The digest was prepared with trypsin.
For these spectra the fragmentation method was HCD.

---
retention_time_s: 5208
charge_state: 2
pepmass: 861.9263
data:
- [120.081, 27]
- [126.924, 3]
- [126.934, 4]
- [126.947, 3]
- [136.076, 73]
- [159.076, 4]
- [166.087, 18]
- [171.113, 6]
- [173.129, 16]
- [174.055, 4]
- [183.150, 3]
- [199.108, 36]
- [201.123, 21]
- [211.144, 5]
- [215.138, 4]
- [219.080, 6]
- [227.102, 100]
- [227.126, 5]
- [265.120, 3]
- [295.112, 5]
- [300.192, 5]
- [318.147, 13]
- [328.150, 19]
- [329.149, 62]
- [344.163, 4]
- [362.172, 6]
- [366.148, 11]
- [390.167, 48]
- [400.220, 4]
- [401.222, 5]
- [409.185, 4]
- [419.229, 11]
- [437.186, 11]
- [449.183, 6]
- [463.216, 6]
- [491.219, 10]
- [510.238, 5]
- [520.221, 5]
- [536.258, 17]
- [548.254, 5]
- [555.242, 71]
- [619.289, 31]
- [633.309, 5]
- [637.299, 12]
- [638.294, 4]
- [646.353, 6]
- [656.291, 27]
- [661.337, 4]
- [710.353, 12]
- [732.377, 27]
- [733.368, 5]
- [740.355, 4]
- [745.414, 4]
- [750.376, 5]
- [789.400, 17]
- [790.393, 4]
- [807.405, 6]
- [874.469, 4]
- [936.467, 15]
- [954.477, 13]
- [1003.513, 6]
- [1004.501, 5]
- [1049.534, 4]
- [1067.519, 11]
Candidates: {"VAM[Oxidation]FATIGFITPEYF": "near certain, 99%"}
PTMs: oxidation on M3 | Intensity explained: 77% | Termini: one end was not made by the enzyme
Peak identities: immonium F 120.08, immonium Y 136.08, y1 166.09, b2 171.11, TP internal 199.11, TI internal 215.14, AM[Oxidation] internal 219.08, PE internal 227.10, M[Oxidation]F internal 295.11, b3 318.15, TPE internal 328.15, y2 329.15, AM[Oxidation]F internal 366.15, PEY internal 390.17, TIGF internal 419.23, AM[Oxidation]FA internal 437.19, b5 536.26, y4 555.24, b6-H2O 619.29, b6 637.30, y5-H2O 638.29, y5 656.29, b7-H2O 732.38, b7 750.38, b8-H2O 789.40, b8 807.41, b9-H2O 936.47, b9 954.48, b10-H2O 1049.53